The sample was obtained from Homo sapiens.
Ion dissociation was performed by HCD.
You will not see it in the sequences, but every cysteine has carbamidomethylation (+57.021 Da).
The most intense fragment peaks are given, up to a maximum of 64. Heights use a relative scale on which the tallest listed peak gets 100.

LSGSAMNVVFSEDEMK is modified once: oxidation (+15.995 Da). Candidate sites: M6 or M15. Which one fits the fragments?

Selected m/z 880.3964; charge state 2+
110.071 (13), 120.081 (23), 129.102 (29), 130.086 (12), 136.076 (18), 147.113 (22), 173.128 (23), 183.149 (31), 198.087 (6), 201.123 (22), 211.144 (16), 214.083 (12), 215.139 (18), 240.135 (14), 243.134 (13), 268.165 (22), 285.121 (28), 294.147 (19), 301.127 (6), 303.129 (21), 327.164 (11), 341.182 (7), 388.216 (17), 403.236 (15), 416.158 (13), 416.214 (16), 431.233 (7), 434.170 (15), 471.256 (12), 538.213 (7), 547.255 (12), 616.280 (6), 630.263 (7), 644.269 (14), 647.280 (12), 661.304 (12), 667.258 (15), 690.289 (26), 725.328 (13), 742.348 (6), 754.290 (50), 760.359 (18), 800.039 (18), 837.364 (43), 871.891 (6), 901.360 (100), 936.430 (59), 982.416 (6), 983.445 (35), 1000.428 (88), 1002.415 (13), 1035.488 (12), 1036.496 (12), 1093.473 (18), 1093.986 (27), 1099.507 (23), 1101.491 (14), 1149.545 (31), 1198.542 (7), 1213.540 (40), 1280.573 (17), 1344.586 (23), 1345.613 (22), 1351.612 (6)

Checked against y6 at 754.290, y7 at 901.360 and y8 at 1000.428: M15 fits, no fit for M6. LSGSAMNVVFSEDEM[Oxidation]K, with M15 as the site.

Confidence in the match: 99%
Peak annotations:
120.081 → Imm-F
129.102 → y1-H2O
130.086 → y1-NH3
147.113 → y1
173.128 → a2
201.123 → b2
240.135 → b3-H2O
294.147 → y2
303.129 → internal SGSA
327.164 → b4-H2O
388.216 → a5
416.214 → b5
538.213 → y4
547.255 → b6
644.269 → b7-NH3
661.304 → b7
667.258 → y5
690.289 → y6-CH4SO
742.348 → b8-H2O
754.290 → y6
760.359 → b8
837.364 → y7-CH4SO
871.891 → parent-NH3^2+
901.360 → y7
936.430 → y8-CH4SO
982.416 → y8-H2O
1000.428 → y8
1099.507 → y9
1149.545 → y10-CH4SO
1213.540 → y10
1280.573 → y11-CH4SO
1344.586 → y11
1351.612 → y12-CH4SO